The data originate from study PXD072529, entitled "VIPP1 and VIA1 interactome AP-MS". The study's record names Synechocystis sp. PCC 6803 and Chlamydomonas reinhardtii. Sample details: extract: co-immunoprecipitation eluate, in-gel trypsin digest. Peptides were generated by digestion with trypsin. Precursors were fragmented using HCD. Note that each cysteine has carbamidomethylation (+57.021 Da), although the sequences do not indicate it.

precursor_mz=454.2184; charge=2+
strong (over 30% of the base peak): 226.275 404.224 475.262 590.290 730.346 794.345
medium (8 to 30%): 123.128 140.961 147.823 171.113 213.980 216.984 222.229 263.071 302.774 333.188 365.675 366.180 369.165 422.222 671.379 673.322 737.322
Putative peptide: IGM(ox)DAATGR
Confidence in the match: 99%
Modified residues: oxidation on M3
Cleavages seen: 6 of 8
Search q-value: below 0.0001
Taxon: Chlamydomonas reinhardtii
Precursor neutral mass: 906.422 Da
Order not shown by the fragments: T7-R9
Peak assignments: {"333.188": "y3+", "404.224": "y4+", "475.262": "y5+", "590.290": "y6+", "737.322": "y7+", "369.165": "y7++", "794.345": "y8+", "171.113": "b2+", "673.322": "y7-CH4SO+", "730.346": "y8-CH4SO+", "422.222": "precursor-CH4SO++", "263.071": "int M(ox)D"}